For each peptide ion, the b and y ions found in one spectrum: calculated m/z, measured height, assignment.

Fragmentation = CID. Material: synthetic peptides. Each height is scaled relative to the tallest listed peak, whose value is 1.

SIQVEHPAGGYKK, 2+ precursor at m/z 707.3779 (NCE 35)
* 201.1234=0.01 "b_2"
* 275.2078=0.50 "y_2"
* 312.1792=0.03 "y_6++"
* 329.1819=0.24 "b_3"
* 396.2060=0.02 "b_7++"
* 428.2504=0.15 "b_4"
* 429.2350=0.12 "y_8++"
* 438.2711=0.40 "y_3"
* 460.2352=0.05 "b_9++"
* 495.2926=0.37 "y_4"
* 543.2905=0.16 "y_10++"
* 552.3140=0.14 "y_5"
* 557.2930=0.19 "b_5"
* 570.2776=0.35 "b_11++"
* 607.3198=0.25 "y_11++"
* 623.3511=0.10 "y_6"
* 634.3251=0.15 "b_12++"
* 694.3519=0.33 "b_6"
* 720.4039=0.56 "y_7"
* 857.4628=0.53 "y_8"
* 862.4418=0.10 "b_8"
* 919.4632=0.14 "b_9"
* 976.4847=0.27 "b_10"
* 986.5054=0.60 "y_9"
* 1085.5739=0.33 "y_10"
* 1139.5480=1.00 "b_11"
* 1213.6324=0.07 "y_11"
* 1267.6429=0.64 "b_12"
* 1326.7164=0.01 "y_12"

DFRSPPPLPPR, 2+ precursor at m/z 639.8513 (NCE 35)
* 263.1026=0.01 "b_2"
* 272.1717=0.01 "y_2"
* 290.1843=0.01 "y_5++"
* 302.1479=0.01 "b_5++"
* 338.7107=0.01 "y_6++"
* 350.6743=0.01 "b_6++"
* 369.2245=0.02 "y_3"
* 387.2371=0.01 "y_7++"
* 419.2037=0.02 "b_3"
* 455.7427=0.01 "b_8++"
* 482.3085=0.01 "y_4"
* 504.2691=0.01 "b_9++"
* 506.2358=0.02 "b_4"
* 508.8036=0.01 "y_9++"
* 579.3613=0.01 "y_5"
* 582.3378=1.00 "y_10++"
* 603.2885=0.01 "b_5"
* 676.4141=0.01 "y_6"
* 700.3413=0.01 "b_6"
* 773.4669=0.08 "y_7"
* 860.4988=0.06 "y_8"
* 910.4781=0.04 "b_8"
* 1007.5309=0.01 "b_9"
* 1016.6000=0.01 "y_9"
* 1104.5836=0.01 "b_10"

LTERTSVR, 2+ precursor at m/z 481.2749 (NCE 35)
* 175.1190=0.56 "y_1"
* 215.1390=0.08 "b_2"
* 231.6372=0.01 "y_4++"
* 274.1874=0.06 "y_2"
* 301.1689=0.08 "b_5++"
* 309.6877=1.00 "y_5++"
* 344.1816=0.02 "b_3"
* 361.2194=0.10 "y_3"
* 374.2090=0.13 "y_6++"
* 424.7329=0.10 "y_7++"
* 462.2671=0.41 "y_4"
* 500.2827=0.18 "b_4"
* 601.3304=0.15 "b_5"
* 618.3682=0.02 "y_5"
* 688.3624=0.16 "b_6"
* 747.4108=0.02 "y_6"
* 787.4308=0.78 "b_7"
* 848.4584=0.02 "y_7"

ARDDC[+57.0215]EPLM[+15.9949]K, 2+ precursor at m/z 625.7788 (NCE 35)
* 228.1455=0.04 "b_2"
* 294.1482=0.15 "y_2"
* 343.1725=0.13 "b_3"
* 397.1828=0.01 "y_6++"
* 407.2323=0.02 "y_3"
* 422.6663=0.06 "b_7++"
* 458.1994=0.48 "b_4"
* 479.2084=0.07 "b_8++"
* 504.2850=0.59 "y_4"
* 552.7261=0.16 "b_9++"
* 590.2603=0.02 "y_9++"
* 618.2300=0.06 "b_5"
* 633.3276=0.01 "y_5"
* 747.2726=1.00 "b_6"
* 793.3583=0.30 "y_6"
* 844.3254=0.05 "b_7"
* 908.3852=0.13 "y_7"
* 957.4095=0.47 "b_8"
* 1023.4122=0.07 "y_8"
* 1104.4448=0.21 "b_9"

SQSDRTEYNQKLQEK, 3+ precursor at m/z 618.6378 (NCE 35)
* 202.6106=0.01 "y_3++"
* 216.0979=0.07 "b_2"
* 259.1526=0.01 "y_4++"
* 276.1554=0.03 "y_2"
* 287.6326=0.01 "b_5++"
* 303.1299=0.01 "b_3"
* 323.2001=0.01 "y_5++"
* 338.1565=0.01 "b_6++"
* 387.2294=0.05 "y_6++"
* 402.6778=0.01 "b_7++"
* 404.2140=0.03 "y_3"
* 418.1569=0.02 "b_4"
* 444.2509=0.05 "y_7++"
* 484.2094=0.01 "b_8++"
* 517.2980=0.24 "y_4"
* 525.7825=0.20 "y_8++"
* 541.2309=0.03 "b_9++"
* 574.2579=0.02 "b_5"
* 590.3038=0.05 "y_9++"
* 605.2602=0.03 "b_10++"
* 640.8277=0.01 "y_10++"
* 645.3930=0.13 "y_5"
* 669.3077=0.01 "b_11++"
* 675.3057=0.02 "b_6"
* 718.8782=0.09 "y_11++"
* 725.8497=0.05 "b_12++"
* 773.4516=0.06 "y_6"
* 776.3917=0.09 "y_12++"
* 789.8790=0.08 "b_13++"
* 804.3483=0.27 "b_7"
* 819.9077=1.00 "y_13++"
* 854.4003=0.13 "b_14++"
* 883.9370=0.01 "y_14++"
* 887.4945=0.06 "y_7"
* 967.4116=0.09 "b_8"
* 1050.5579=0.02 "y_8"
* 1081.4545=0.05 "b_9"
* 1179.6005=0.01 "y_9"
* 1209.5131=0.05 "b_10"
* 1280.6481=0.01 "y_10"
* 1337.6080=0.01 "b_11"
* 1450.6921=0.01 "b_12"
* 1578.7507=0.01 "b_13"

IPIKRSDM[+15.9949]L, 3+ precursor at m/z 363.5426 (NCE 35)
* 132.1019=0.01 "y_1"
* 211.1441=0.01 "b_2"
* 279.1373=0.01 "y_2"
* 304.7158=0.01 "b_5++"
* 319.1523=0.01 "y_5++"
* 348.2318=0.18 "b_6++"
* 383.1998=0.01 "y_6++"
* 394.1642=0.01 "y_3"
* 405.7452=0.02 "b_7++"
* 439.7419=0.06 "y_7++"
* 479.2629=0.14 "b_8++"
* 481.1963=0.01 "y_4"
* 488.2682=1.00 "y_8++"
* 608.4243=0.01 "b_5"
* 637.2974=0.01 "y_5"
* 695.4563=0.01 "b_6"
* 765.3923=0.01 "y_6"
* 810.4832=0.01 "b_7"
* 878.4764=0.01 "y_7"

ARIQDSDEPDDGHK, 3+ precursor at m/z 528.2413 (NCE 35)
* 171.1002=0.01 "y_3++"
* 171.1184=0.01 "b_3++"
* 228.1455=0.07 "b_2"
* 228.6137=0.07 "y_4++"
* 235.1477=0.01 "b_4++"
* 284.1717=0.01 "y_2"
* 286.1272=0.01 "y_5++"
* 292.6612=0.02 "b_5++"
* 334.6536=0.67 "y_6++"
* 336.1772=0.06 "b_6++"
* 341.1932=0.10 "y_3"
* 341.2296=0.10 "b_3"
* 393.6907=0.11 "b_7++"
* 399.1748=0.08 "y_7++"
* 456.2201=0.13 "y_4"
* 456.6883=0.13 "y_8++"
* 458.2120=0.23 "b_8++"
* 469.2881=0.18 "b_4"
* 500.2043=0.32 "y_9++"
* 506.7383=0.02 "b_9++"
* 557.7178=0.03 "y_10++"
* 564.2518=0.01 "b_10++"
* 571.2471=0.10 "y_5"
* 584.3151=0.28 "b_5"
* 621.7471=0.02 "y_11++"
* 621.7653=0.02 "b_11++"
* 650.2760=0.08 "b_12++"
* 668.2998=1.00 "y_6"
* 671.3471=0.16 "b_6"
* 678.2891=0.02 "y_12++"
* 718.8055=0.11 "b_13++"
* 756.3397=0.01 "y_13++"
* 786.3741=0.56 "b_7"
* 797.3424=0.08 "y_7"
* 912.3694=0.07 "y_8"
* 915.4166=0.44 "b_8"
* 999.4014=0.01 "y_9"
* 1114.4283=0.01 "y_10"
* 1127.4963=0.02 "b_10"
* 1242.4869=0.01 "y_11"
* 1242.5233=0.01 "b_11"
* 1299.5448=0.01 "b_12"